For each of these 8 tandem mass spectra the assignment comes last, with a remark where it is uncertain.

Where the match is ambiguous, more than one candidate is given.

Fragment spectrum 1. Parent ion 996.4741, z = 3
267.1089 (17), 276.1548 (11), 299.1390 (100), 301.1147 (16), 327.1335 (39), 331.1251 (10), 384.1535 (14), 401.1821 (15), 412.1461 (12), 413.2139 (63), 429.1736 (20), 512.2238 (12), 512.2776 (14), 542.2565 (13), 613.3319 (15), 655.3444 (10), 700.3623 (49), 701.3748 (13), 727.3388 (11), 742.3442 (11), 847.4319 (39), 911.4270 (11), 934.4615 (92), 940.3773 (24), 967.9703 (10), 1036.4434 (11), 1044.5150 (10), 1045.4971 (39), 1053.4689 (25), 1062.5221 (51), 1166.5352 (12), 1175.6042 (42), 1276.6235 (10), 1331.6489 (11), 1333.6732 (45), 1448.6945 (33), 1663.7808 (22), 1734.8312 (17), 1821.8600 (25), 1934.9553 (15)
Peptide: YYGQN[Deamidated]GQQILSASQDGTLQSFSTVHEK
How sure: 0.90
Fragment assignments:
267.1089 17 int(HE)
276.1548 11 y(2)
299.1390 100 a(2)
301.1147 16 int(GQN[Deamidated])
327.1335 39 b(2)
331.1251 10 int(SQD)
384.1535 14 b(3)
401.1821 15 unknown
412.1461 12 unknown
413.2139 63 y(3)
429.1736 20 int(QN[Deamidated]GQ)
512.2238 12 unknown
512.2776 14 y(4)
542.2565 13 unknown
613.3319 15 y(5)
655.3444 10 unknown
700.3623 49 y(6)
701.3748 13 unknown
727.3388 11 unknown
742.3442 11 unknown
847.4319 39 y(7)
911.4270 11 y(17)^2
934.4615 92 y(8)
940.3773 24 b(8)
967.9703 10 y(18)^2
1036.4434 11 b(9)-NH3
1044.5150 10 y(9)-H2O
1045.4971 39 y(9)-NH3
1053.4689 25 b(9)
1062.5221 51 y(9)
1166.5352 12 b(10)
1175.6042 42 y(10)
1276.6235 10 unknown
1331.6489 11 unknown
1333.6732 45 y(12)
1448.6945 33 y(13)
1663.7808 22 y(15)
1734.8312 17 y(16)
1821.8600 25 y(17)
1934.9553 15 y(18)

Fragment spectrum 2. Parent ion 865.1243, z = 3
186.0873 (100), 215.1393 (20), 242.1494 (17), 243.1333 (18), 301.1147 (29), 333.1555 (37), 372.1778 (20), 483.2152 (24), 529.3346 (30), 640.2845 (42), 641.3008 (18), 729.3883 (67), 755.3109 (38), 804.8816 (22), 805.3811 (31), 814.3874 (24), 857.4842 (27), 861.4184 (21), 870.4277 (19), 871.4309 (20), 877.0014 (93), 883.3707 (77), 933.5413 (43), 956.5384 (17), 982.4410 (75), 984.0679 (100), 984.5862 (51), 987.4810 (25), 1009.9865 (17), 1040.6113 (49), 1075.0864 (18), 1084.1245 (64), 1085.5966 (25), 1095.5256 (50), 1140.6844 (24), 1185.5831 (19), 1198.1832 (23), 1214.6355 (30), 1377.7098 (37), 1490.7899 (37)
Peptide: [Carbamidomethyl]-AGFIQDTSLILYEEVKPNLTER
How sure: 0.40
Fragment assignments:
186.0873 100 b(2)
215.1393 20 unknown
242.1494 17 unknown
243.1333 18 unknown
301.1147 29 unknown
333.1555 37 b(3)
372.1778 20 unknown
483.2152 24 unknown
529.3346 30 unknown
640.2845 42 unknown
641.3008 18 unknown
729.3883 67 y(6)
755.3109 38 unknown
804.8816 22 unknown
805.3811 31 unknown
814.3874 24 unknown
857.4842 27 y(7)
861.4184 21 unknown
870.4277 19 unknown
871.4309 20 unknown
877.0014 93 unknown
883.3707 77 unknown
933.5413 43 unknown
956.5384 17 unknown
982.4410 75 unknown
984.0679 100 unknown
984.5862 51 unknown
987.4810 25 unknown
1009.9865 17 unknown
1040.6113 49 unknown
1075.0864 18 unknown
1084.1245 64 unknown
1085.5966 25 y(9)
1095.5256 50 unknown
1140.6844 24 unknown
1185.5831 19 unknown
1198.1832 23 unknown
1214.6355 30 y(10)
1377.7098 37 y(11)
1490.7899 37 y(12)

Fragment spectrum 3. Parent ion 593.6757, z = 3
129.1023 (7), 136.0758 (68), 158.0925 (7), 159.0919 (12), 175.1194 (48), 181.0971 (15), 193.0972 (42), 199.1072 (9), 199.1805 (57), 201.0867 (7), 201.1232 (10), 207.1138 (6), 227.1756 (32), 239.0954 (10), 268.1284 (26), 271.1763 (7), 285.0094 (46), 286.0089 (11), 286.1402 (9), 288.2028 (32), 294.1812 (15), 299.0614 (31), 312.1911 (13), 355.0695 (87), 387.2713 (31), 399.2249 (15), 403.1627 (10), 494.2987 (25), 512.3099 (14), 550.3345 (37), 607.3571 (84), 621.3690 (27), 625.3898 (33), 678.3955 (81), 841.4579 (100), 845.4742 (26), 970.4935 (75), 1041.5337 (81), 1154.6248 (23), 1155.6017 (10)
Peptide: unknown

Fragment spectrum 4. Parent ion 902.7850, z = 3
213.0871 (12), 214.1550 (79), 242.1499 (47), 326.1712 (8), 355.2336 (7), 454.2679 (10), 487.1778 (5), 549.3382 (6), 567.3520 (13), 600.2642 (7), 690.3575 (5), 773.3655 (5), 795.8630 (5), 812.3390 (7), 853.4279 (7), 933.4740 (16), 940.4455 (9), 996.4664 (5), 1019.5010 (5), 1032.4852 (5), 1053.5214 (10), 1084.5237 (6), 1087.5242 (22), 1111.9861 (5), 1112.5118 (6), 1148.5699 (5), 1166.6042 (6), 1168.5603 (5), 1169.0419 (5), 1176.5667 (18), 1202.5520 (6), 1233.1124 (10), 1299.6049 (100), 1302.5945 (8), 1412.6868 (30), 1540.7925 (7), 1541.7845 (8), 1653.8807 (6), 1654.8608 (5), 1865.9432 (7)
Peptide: [Carbamidomethyl]-ALIGQEGDPDLKLPDFSYC[Carbamidomethyl]ILER
How sure: 0.70
Fragment assignments:
213.0871 12 int(DP)
214.1550 79 a(2)
242.1499 47 b(2)
326.1712 8 int(PDL)
355.2336 7 b(3)
454.2679 10 int(PDLK)
487.1778 5 unknown
549.3382 6 unknown
567.3520 13 int(PDLKL)
600.2642 7 unknown
690.3575 5 y(5)
773.3655 5 unknown
795.8630 5 unknown
812.3390 7 unknown
853.4279 7 y(6)
933.4740 16 y(15)^2
940.4455 9 y(7)
996.4664 5 unknown
1019.5010 5 y(17)^2
1032.4852 5 unknown
1053.5214 10 unknown
1084.5237 6 unknown
1087.5242 22 y(8)
1111.9861 5 unknown
1112.5118 6 unknown
1148.5699 5 b(11)-H2O
1166.6042 6 unknown
1168.5603 5 unknown
1169.0419 5 unknown
1176.5667 18 y(20)^2
1202.5520 6 y(9)
1233.1124 10 y(21)^2
1299.6049 100 y(10)
1302.5945 8 unknown
1412.6868 30 y(11)
1540.7925 7 y(12)
1541.7845 8 y(12) 13C
1653.8807 6 y(13)
1654.8608 5 unknown
1865.9432 7 y(15)

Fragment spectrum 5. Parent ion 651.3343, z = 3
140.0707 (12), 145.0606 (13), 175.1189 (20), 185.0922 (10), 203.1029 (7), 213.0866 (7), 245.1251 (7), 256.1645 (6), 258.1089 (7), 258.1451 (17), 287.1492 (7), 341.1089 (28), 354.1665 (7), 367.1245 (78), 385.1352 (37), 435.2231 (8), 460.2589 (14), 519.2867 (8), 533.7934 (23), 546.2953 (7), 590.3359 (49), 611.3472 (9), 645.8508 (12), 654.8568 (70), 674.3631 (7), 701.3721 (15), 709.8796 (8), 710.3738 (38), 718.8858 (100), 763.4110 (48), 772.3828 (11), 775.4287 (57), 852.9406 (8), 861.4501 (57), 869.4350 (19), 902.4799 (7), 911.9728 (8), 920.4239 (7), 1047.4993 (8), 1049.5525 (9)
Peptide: ETD[Carbamidomethyl]LQELFRPFGSISR
How sure: 0.90
Fragment assignments:
140.0707 12 unknown
145.0606 13 int(GS)
175.1189 20 y(1)
185.0922 10 unknown
203.1029 7 a(2)
213.0866 7 b(2)-H2O
245.1251 7 y(2)-NH3
256.1645 6 unknown
258.1089 7 int(QE)
258.1451 17 int(GSI)
287.1492 7 unknown
341.1089 28 unknown
354.1665 7 unknown
367.1245 78 unknown
385.1352 37 b(3)-H2O
435.2231 8 unknown
460.2589 14 y(8)^2
519.2867 8 y(5)
533.7934 23 y(9)^2
546.2953 7 unknown
590.3359 49 y(10)^2
611.3472 9 unknown
645.8508 12 y(11)-H2O^2
654.8568 70 y(11)^2
674.3631 7 unknown
701.3721 15 unknown
709.8796 8 y(12)-H2O^2
710.3738 38 y(12)-NH3^2
718.8858 100 y(12)^2
763.4110 48 y(7)
772.3828 11 unknown
775.4287 57 y(13)^2
852.9406 8 y(14)-NH3^2
861.4501 57 y(14)^2
869.4350 19 unknown
902.4799 7 y(8)-NH3
911.9728 8 y(15)^2
920.4239 7 unknown
1047.4993 8 unknown
1049.5525 9 y(9)-NH3

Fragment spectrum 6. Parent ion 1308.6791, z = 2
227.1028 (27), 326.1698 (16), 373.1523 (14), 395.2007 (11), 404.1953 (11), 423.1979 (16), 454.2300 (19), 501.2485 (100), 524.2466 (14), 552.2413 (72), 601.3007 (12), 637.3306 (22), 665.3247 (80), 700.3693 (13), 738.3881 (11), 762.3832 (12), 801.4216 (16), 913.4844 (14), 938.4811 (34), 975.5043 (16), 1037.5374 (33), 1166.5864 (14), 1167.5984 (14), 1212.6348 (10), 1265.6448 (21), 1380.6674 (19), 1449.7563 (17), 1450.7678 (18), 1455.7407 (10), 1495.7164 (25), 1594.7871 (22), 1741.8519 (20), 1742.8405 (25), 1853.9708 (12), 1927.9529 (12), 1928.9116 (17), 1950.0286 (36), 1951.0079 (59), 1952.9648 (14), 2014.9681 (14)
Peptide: LDGHELPPPIAFDVEAPTTLPPC[Carbamidomethyl]K as its M+2 isotope
How sure: 0.90
Fragment assignments:
227.1028 27 unknown
326.1698 16 unknown
373.1523 14 unknown
395.2007 11 a(4)
404.1953 11 y(3)
423.1979 16 b(4)
454.2300 19 unknown
501.2485 100 y(4)
524.2466 14 a(5)
552.2413 72 b(5)
601.3007 12 unknown
637.3306 22 a(6)
665.3247 80 b(6)
700.3693 13 unknown
738.3881 11 unknown
762.3832 12 b(7)
801.4216 16 unknown
913.4844 14 y(8)
938.4811 34 b(9)-H2O
975.5043 16 y(18)^2
1037.5374 33 unknown
1166.5864 14 unknown
1167.5984 14 unknown
1212.6348 10 y(11)
1265.6448 21 unknown
1380.6674 19 unknown
1449.7563 17 unknown
1450.7678 18 unknown
1455.7407 10 unknown
1495.7164 25 unknown
1594.7871 22 unknown
1741.8519 20 unknown
1742.8405 25 unknown
1853.9708 12 unknown
1927.9529 12 unknown
1928.9116 17 unknown
1950.0286 36 unknown
1951.0079 59 unknown
1952.9648 14 unknown
2014.9681 14 unknown

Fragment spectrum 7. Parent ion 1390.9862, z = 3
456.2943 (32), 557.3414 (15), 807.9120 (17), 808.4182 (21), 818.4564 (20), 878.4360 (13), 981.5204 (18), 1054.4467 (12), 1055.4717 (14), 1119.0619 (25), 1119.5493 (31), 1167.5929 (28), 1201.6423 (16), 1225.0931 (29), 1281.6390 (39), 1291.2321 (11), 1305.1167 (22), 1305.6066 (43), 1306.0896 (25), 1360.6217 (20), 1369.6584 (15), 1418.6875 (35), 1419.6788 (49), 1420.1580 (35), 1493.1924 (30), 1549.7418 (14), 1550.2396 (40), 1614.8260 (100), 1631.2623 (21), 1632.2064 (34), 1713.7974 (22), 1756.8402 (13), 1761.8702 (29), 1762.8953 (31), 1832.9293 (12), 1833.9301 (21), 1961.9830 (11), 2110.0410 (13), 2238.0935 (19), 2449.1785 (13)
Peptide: GGVTENTSYYIFTQC[Carbamidomethyl]PDGAFEAFPVHNWYNFTPLAR as its M+1 isotope
How sure: 0.98
Fragment assignments:
456.2943 32 y(4)
557.3414 15 y(5)
807.9120 17 y(13)^2
808.4182 21 y(13)^2 13C
818.4564 20 y(7)
878.4360 13 unknown
981.5204 18 y(8)
1054.4467 12 b(10)-H2O
1055.4717 14 unknown
1119.0619 25 y(19)^2
1119.5493 31 unknown
1167.5929 28 y(9)
1201.6423 16 unknown
1225.0931 29 y(21)^2
1281.6390 39 y(10)
1291.2321 11 unknown
1305.1167 22 y(22)^2
1305.6066 43 unknown
1306.0896 25 unknown
1360.6217 20 y(23)-NH3^2
1369.6584 15 unknown
1418.6875 35 y(11)
1419.6788 49 y(24)^2
1420.1580 35 unknown
1493.1924 30 y(25)^2
1549.7418 14 y(26)^2
1550.2396 40 y(26)^2 13C
1614.8260 100 y(13)
1631.2623 21 y(27)^2
1632.2064 34 unknown
1713.7974 22 unknown
1756.8402 13 unknown
1761.8702 29 y(14)
1762.8953 31 unknown
1832.9293 12 y(15)
1833.9301 21 y(15) 13C
1961.9830 11 y(16)
2110.0410 13 unknown
2238.0935 19 unknown
2449.1785 13 y(21)

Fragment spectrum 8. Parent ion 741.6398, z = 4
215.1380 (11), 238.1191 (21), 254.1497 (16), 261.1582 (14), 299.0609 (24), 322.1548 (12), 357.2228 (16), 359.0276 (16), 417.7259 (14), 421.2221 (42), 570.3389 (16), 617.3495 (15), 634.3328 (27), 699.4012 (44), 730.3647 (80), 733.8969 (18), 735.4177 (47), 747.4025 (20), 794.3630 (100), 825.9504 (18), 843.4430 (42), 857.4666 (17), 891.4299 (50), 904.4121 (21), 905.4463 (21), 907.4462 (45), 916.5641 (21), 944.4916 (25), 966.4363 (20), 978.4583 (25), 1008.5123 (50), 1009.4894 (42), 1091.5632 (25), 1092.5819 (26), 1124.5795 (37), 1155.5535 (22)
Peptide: GTPVGLIVSHLPFGPTAYFTLC[Carbamidomethyl]NVVM[Oxidation]R as its M+1 isotope
How sure: 0.90
Fragment assignments:
215.1380 11 unknown
238.1191 21 b(3)-H2O
254.1497 16 int(PVG)
261.1582 14 unknown
299.0609 24 unknown
322.1548 12 y(2)
357.2228 16 y(3)-CH4SO
359.0276 16 unknown
417.7259 14 unknown
421.2221 42 y(3)
570.3389 16 y(5)-CH4SO
617.3495 15 unknown
634.3328 27 y(5)
699.4012 44 unknown
730.3647 80 y(6)-CH4SO
733.8969 18 unknown
735.4177 47 unknown
747.4025 20 unknown
794.3630 100 y(6)
825.9504 18 unknown
843.4430 42 y(7)-CH4SO
857.4666 17 unknown
891.4299 50 unknown
904.4121 21 unknown
905.4463 21 unknown
907.4462 45 y(7)
916.5641 21 unknown
944.4916 25 y(8)-CH4SO
966.4363 20 unknown
978.4583 25 unknown
1008.5123 50 unknown
1009.4894 42 unknown
1091.5632 25 y(9)-CH4SO
1092.5819 26 unknown
1124.5795 37 unknown
1155.5535 22 y(9)

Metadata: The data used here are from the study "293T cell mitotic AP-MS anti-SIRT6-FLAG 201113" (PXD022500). The biological source of the sample is Homo sapiens. Conditions of this sample: strain: HEK293T; material: cells; treatment: paclitaxel (mitotic arrest); time: mitosis; medium: DMEM with 10% fetal bovine serum; extract: anti-FLAG immunoprecipitation, in-gel digest. Peptides were produced with trypsin as the protease. Instrument used: Q Exactive HF. Fragmentation used: HCD.